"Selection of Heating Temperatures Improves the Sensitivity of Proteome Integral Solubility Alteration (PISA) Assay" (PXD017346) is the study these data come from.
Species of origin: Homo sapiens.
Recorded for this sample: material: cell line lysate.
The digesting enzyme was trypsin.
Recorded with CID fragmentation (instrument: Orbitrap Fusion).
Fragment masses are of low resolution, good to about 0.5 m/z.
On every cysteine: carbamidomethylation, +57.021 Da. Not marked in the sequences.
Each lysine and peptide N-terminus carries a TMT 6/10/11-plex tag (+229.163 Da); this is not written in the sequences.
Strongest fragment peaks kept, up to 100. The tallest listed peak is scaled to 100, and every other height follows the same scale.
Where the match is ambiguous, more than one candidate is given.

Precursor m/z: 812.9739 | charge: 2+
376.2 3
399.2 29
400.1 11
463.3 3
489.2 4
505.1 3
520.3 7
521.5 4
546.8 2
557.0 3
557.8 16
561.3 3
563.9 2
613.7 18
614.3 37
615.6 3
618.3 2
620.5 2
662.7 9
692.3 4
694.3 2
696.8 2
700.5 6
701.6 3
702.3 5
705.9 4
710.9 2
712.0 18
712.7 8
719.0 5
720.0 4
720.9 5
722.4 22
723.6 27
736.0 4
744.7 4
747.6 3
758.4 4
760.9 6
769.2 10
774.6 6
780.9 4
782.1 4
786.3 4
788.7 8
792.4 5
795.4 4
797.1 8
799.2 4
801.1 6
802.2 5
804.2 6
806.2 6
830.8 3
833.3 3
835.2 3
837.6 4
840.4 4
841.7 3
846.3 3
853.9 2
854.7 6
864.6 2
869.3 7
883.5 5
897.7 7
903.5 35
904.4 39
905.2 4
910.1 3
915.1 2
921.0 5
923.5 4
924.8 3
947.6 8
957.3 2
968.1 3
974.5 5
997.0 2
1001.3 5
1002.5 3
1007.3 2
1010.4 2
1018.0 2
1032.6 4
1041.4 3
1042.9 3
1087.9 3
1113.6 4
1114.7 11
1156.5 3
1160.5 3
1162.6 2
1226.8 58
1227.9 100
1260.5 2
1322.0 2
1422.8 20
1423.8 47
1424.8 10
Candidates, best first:
- QLMVAMPLLPVPS | probable, 95%
Formula: C72[13C]4H130N15[15N]O18S2
Calculated monoisotopic mass: 1623.9295 Da
Error: +2.3 ppm
Explained intensity: 21%
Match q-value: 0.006
Taxon: Homo sapiens
Neutral mass: 1623.933 Da
Order taken from the database: Q1-M6, P7-L8, P10-V11, P12-S13
Identified fragments:
mz,ion
1226.8,b9
903.5,b6
399.2,y4
722.4,y7
1422.8,b11
400.1,y4 isotope
1113.6,b8